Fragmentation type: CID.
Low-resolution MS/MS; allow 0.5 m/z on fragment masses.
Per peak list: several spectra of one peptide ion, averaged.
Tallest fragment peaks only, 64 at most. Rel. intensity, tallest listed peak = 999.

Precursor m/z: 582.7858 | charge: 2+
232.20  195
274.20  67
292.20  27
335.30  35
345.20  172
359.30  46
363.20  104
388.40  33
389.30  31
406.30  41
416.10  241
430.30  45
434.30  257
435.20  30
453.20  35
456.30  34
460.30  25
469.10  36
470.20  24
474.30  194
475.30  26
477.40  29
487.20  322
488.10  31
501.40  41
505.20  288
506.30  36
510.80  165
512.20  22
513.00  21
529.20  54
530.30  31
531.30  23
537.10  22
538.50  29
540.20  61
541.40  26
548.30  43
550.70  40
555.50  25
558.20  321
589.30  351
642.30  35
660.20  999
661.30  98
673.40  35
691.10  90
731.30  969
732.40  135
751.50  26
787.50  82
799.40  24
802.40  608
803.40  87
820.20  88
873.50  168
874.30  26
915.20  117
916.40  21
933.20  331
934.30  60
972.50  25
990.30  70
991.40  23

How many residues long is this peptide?
Its length is 12 residues.

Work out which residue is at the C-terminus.
Arginine, written R.

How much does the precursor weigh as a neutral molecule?
The value is 1163.557 Da, the product of (m/z − 1.00728) and 2.

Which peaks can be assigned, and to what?
232.20	y2
274.20	b3-H2O
292.20	b3
345.20	y3 or b4-H2O
363.20	b4
406.30	a5
416.10	b5-H2O
434.30	b5
435.20	b5 isotope
456.30	y4-H2O
474.30	y4
475.30	y4 isotope
487.20	b6-H2O
488.10	b6-H2O isotope
505.20	b6
506.30	b6 isotope
510.80	y10^2+
548.30	a7
558.20	b7-H2O
589.30	y5
642.30	y6-H2O
660.20	y6
661.30	y6 isotope
673.40	b8-H2O
691.10	b8
731.30	y7
732.40	y7 isotope
802.40	y8
803.40	y8 isotope
820.20	b9
873.50	y9
915.20	b10-H2O
933.20	b10
934.30	b10 isotope
972.50	b11-H2O
990.30	b11
991.40	b11 isotope

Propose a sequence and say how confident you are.
GSFAAAADELGR
Confidence: firm

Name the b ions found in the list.
b3, b4, b5, b6, b8, b9, b10 and b11.

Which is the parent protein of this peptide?
Probable HTH-type transcriptional regulator YhaJ (yhaJ, P67660), residues 22 to 33.

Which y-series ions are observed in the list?
y2, y4, y5, y6, y7, y8, y9 and y10.

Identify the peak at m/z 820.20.
The ion at m/z 820.20 is b9, corresponding to the first 9 residues (GSFAAAADE), charge 1+.